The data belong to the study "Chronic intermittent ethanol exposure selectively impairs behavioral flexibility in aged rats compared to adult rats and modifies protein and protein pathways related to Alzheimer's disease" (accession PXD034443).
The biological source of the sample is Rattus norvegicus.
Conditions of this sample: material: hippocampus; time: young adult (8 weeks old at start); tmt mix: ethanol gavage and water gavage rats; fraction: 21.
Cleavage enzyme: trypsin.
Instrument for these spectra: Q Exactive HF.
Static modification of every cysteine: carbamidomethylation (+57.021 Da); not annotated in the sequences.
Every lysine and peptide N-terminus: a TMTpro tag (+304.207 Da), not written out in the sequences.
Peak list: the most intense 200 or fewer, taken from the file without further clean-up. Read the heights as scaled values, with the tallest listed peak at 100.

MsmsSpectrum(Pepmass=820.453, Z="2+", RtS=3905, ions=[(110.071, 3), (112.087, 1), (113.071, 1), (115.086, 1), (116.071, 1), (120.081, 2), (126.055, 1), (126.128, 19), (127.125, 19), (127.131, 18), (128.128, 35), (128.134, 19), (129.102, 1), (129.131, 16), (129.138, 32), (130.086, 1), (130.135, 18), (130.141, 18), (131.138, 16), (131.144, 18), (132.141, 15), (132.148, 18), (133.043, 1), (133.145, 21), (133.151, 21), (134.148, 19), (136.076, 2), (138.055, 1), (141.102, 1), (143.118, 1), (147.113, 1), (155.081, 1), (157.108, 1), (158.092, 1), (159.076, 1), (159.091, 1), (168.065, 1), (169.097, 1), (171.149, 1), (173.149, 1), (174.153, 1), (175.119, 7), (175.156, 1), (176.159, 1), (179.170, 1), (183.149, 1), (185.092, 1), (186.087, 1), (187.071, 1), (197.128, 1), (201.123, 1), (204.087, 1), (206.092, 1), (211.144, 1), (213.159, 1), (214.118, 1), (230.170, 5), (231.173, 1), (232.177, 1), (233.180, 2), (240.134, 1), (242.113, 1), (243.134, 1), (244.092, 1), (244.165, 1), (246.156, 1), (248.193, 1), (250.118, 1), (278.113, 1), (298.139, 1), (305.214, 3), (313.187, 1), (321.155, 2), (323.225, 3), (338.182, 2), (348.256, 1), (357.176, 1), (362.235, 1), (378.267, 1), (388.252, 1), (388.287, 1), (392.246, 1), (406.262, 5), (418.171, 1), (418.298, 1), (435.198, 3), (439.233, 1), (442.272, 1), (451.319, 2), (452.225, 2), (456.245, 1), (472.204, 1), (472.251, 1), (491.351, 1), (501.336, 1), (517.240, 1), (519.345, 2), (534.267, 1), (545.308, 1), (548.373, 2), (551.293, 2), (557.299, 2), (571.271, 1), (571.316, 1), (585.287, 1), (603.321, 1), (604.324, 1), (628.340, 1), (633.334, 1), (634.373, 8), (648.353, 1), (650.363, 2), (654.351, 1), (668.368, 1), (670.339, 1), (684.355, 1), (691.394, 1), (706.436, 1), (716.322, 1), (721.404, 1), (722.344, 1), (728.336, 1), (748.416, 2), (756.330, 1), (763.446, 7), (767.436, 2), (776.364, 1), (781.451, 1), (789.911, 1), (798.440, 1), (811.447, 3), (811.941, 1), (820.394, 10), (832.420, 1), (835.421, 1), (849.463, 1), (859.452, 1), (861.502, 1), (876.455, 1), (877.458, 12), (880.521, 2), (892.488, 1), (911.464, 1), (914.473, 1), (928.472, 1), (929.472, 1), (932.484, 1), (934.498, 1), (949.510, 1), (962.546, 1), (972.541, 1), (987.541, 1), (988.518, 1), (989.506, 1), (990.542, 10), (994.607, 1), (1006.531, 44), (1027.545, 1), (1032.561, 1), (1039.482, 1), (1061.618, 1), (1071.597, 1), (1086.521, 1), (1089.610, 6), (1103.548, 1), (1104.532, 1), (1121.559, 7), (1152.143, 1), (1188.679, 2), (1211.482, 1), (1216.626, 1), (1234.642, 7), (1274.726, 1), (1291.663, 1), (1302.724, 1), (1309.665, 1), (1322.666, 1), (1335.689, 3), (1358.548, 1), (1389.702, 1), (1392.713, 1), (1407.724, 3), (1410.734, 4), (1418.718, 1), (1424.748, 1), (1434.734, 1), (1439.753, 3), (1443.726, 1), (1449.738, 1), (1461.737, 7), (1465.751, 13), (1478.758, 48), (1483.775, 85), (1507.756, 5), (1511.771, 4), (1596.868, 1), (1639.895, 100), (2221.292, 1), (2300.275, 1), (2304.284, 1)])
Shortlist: {"TLDGGELVVNYR": 0.99}
Modifications: only the fixed ones; Chemical formula: C66[13C]7H119N17[15N]2O23; Explained intensity: 69%; Bond coverage: 11 of 11; From protein: Galactose mutarotase (Galm, Q66HG4); Observed mass: 1638.891 Da; Order taken from the database: none
Peaks accounted for: 112.087 R-17 immonium; 126.128 tag reporter; 127.125 tag reporter; 127.131 tag reporter; 128.128 tag reporter; 128.134 tag reporter; 129.131 tag reporter; 129.138 tag reporter; 130.135 tag reporter; 130.141 tag reporter; 131.138 tag reporter; 131.144 tag reporter; 132.141 tag reporter; 132.148 tag reporter; 133.145 tag reporter; 133.151 tag reporter; 134.148 tag reporter; 136.076 Y immonium; 157.108 y(1)-18; 158.092 y(1)-17; 175.119 y(1); 244.092 internal GGE; 305.214 intact tag; 313.187 internal VVN; 321.155 y(2)-17; 338.182 y(2); 357.176 internal GGEL; 378.267 a(1); 406.262 b(1); 435.198 y(3)-17; 452.225 y(3); 491.351 a(2); 501.336 b(2)-18; 519.345 b(2); 534.267 y(4)-17; 551.293 y(4); 633.334 y(5)-17; 634.373 b(3); 650.363 y(5); 691.394 b(4); 748.416 b(5); 763.446 y(6); 811.447 p-18^2; 811.941 p-18^2 isotope; 849.463 a(6); 859.452 b(6)-18; 877.458 b(6); 892.488 y(7); 932.484 y(8)-17; 949.510 y(8); 962.546 a(7); 988.518 y(9)-18; 989.506 y(9)-17; 990.542 b(7); 1006.531 y(9); 1061.618 a(8); 1071.597 b(8)-18; 1089.610 b(8); 1103.548 y(10)-18; 1104.532 y(10)-17; 1121.559 y(10); 1188.679 b(9); 1216.626 y(11)-18; 1234.642 y(11); 1274.726 a(10); 1302.724 b(10); 1639.895 p